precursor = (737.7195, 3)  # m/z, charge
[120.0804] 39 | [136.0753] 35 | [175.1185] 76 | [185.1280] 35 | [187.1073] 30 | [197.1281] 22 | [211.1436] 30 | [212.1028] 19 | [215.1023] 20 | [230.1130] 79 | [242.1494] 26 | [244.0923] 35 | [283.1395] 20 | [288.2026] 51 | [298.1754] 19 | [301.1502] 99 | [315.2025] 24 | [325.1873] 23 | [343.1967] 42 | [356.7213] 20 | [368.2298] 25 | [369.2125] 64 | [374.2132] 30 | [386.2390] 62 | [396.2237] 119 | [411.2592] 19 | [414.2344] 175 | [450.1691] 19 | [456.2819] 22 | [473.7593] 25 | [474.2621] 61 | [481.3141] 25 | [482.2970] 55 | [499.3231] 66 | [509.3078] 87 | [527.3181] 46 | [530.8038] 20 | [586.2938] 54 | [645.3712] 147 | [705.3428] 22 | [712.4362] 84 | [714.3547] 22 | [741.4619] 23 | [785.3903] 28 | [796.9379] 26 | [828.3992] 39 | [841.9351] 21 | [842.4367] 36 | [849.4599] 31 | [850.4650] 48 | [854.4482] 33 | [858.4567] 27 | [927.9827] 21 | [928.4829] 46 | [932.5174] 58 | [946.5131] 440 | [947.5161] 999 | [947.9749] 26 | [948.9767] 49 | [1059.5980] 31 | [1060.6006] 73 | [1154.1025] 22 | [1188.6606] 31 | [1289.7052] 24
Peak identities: 120.08 imm. F, 136.08 imm. Y, 175.12 y1, 244.09 b3, 288.20 y2, 356.72 y6^2, 712.44 y6, 932.52 y8
Likeliest peptide: GGEVTFHGPGQIVGYPVLDLR
Match confidence: 30%
Neutral mass: 2210.137 Da

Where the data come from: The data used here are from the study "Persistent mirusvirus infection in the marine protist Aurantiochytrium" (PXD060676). The study asks whether two mirusvirus-like genomic elements in the marine protist Aurantiochytrium limacinum, an episome (AurliV-1) and a chromosomal integrant (AurliV-2), are expressed and produce virions. Proteomes of cells grown in standard medium and under starvation were compared by label-free DDA and DIA LC-MS/MS to detect and quantify viral proteins. Cell pellets lysed in NP-40/deoxycholate buffer, benzonase-treated, SDS/DTT denatured, alkylated, bead-based (SP3-like) cleanup, trypsin/Lys-C digestion, SPE desalting; nanoLC C18 on Orbitrap Fusion Lumos, DDA or DIA with three gas-phase m/z range injections. Conditions of this sample: organism: Aurantiochytrium limacinum; strain: ATCC MYA-1381. The sample was digested using trypsin. Tandem mass spectra were obtained on Orbitrap Fusion Lumos by means of HCD fragmentation.